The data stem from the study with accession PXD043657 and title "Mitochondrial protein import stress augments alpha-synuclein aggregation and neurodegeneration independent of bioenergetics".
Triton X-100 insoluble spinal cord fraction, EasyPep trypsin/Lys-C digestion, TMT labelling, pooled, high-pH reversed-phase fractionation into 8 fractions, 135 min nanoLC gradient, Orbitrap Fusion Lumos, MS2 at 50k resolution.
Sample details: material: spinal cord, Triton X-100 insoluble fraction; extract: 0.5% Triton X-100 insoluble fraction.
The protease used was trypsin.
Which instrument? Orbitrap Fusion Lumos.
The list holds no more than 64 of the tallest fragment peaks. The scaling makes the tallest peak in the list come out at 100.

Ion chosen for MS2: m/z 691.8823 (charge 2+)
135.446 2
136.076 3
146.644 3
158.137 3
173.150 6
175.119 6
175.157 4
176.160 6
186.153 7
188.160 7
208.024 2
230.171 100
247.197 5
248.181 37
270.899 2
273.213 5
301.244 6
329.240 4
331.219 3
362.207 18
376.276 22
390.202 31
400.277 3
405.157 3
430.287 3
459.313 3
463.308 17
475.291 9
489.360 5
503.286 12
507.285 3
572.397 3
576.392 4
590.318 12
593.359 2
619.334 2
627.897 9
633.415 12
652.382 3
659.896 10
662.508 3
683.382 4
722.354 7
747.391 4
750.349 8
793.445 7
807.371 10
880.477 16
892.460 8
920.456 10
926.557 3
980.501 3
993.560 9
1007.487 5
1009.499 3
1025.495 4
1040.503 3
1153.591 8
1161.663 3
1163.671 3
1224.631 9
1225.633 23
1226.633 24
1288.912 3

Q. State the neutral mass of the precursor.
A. By the relation M = (m/z − 1.00728) × 2, M is 1381.750 Da.

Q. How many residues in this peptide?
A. Peptide length = 8 residues.

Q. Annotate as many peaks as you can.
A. 230.171 = tag ion; 390.202 = b1; 376.276 = y1; 362.207 = a1; 463.308 = y2; 880.477 = y6; 590.318 = b3; 633.415 = y4; 503.286 = b2; 920.456 = b6; 807.371 = b5; 993.560 = y7; 475.291 = a2; 892.460 = a6; 750.349 = b4; 793.445 = y5; 722.354 = a4; 1007.487 = b7; 576.392 = y3

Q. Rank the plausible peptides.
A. (+229.16)-C(+57.02)LSC(+57.02)GLSK(+229.16) - secure

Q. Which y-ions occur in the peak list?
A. y1, y2, y3, y4, y5, y6 and y7.

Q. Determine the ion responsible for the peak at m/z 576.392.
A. The signal at m/z 576.392 corresponds to y3, namely the last 3 residues (LSK), charge 1+.

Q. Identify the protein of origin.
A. Inactive phospholipase C-like protein 1 (Plcl1, Q3USB7), residues 1060 to 1067.

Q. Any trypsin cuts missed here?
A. No.